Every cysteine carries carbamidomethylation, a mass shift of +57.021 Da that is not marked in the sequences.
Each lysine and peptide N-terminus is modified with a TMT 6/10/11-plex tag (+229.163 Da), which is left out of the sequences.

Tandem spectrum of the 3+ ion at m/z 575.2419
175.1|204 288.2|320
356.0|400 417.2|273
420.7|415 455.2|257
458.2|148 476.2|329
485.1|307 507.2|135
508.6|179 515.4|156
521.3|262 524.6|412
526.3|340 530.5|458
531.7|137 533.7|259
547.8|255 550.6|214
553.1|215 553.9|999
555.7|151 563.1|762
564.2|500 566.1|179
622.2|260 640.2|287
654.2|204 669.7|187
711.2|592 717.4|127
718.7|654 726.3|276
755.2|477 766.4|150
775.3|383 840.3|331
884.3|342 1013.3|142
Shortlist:
1. GS(+79.97)VSDEEM(+15.99)M(+15.99)ELR	0.95
Modified residues: phosphorylation on S2, oxidation on M8 and oxidation on M9; Explained intensity: 61%; Source protein: Plastin-2 (LCP1, P13796); Protein positions: 4-15; Observed mass: 1722.704 Da; Order not fixed by the main ion series: G1-V3
Identified fragments:
175.1|204(y1) 288.2|320(y2)
356.0|400(y5(2+) or b2-H3PO4) 417.2|273(y3)
420.7|415(y6(2+)) 455.2|257(b3-H3PO4)
458.2|148(b7-H3PO4(2+)) 476.2|329(unknown)
485.1|307(y7(2+)) 507.2|135(b7(2+))
508.6|179(unknown) 515.4|156(unknown)
521.3|262(unknown) 524.6|412(unknown)
526.3|340(unknown) 530.5|458(unknown)
531.7|137(unknown) 533.7|259(y8-H2O(2+))
547.8|255(unknown) 550.6|214(unknown)
553.1|215(b3) 553.9|999(unknown)
555.7|151(unknown) 563.1|762(unknown)
564.2|500(y4) 566.1|179(unknown)
622.2|260(b4-H2O) 640.2|287(b4)
654.2|204(b9(2+)) 669.7|187(b10-H3PO4(2+))
711.2|592(y5) 717.4|127(unknown)
718.7|654(b10(2+)) 726.3|276(b11-H3PO4(2+))
755.2|477(b5) 766.4|150(b11-H2O(2+))
775.3|383(b11(2+)) 840.3|331(y6)
884.3|342(b6) 1013.3|142(b7)

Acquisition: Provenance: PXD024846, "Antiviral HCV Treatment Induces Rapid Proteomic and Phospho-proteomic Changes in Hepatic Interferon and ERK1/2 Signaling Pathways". This one is from Homo sapiens. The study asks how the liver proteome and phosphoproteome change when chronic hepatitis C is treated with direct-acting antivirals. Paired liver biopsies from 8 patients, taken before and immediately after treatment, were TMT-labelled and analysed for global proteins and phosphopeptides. Sample conditions: material: liver biopsy; clinical group: chronic hepatitis C virus infection; treatment: before and after direct-acting antiviral therapy mixed in TMT plex. The experiment used Orbitrap Fusion as its mass spectrometer. Low-resolution MS/MS; allow 0.5 m/z on fragment masses.